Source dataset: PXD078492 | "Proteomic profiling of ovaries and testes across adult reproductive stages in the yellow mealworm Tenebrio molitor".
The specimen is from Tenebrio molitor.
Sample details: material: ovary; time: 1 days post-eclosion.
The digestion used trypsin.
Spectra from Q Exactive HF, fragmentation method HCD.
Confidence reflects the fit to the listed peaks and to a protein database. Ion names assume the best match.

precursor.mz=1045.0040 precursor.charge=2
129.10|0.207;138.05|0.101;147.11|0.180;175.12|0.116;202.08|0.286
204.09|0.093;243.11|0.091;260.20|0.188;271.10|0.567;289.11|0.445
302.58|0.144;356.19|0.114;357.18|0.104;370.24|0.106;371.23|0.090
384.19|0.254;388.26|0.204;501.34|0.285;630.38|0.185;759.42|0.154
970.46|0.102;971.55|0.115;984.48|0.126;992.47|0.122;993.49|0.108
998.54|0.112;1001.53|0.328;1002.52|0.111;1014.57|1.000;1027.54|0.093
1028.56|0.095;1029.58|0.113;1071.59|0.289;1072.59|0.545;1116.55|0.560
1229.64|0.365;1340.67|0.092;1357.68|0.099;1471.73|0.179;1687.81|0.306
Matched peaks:
  271.10 b3-18
  1116.55 y9
  289.11 b3
  1229.64 y10
  1001.53 y8
  1687.81 y14
  202.08 b2
  501.34 y4
  384.19 b4-18
  129.10 y1-18
  388.26 y3
  260.20 y2
  630.38 y5
  147.11 y1
  1471.73 y12
  759.42 y6
  356.19 NQI internal
  370.24 y3-18
  357.18 QID internal
  1340.67 y11-17
  243.11 NQ internal
  371.23 y3-17
First choice: SNSISENQIDNQEELQIK, probability 99%
PTMs: none
Elemental formula: C85H141N25O36
Monoisotopic mass: 2087.9971 Da
Mass error: -1.8 ppm
From protein: Uncharacterized protein (GEV33_006969, A0A8J6HK50)
Species: Tenebrio molitor
Observed mass: 2087.993 Da
Order taken from the database: S1-N2, S5-E6, N7-Q8, N11-Q12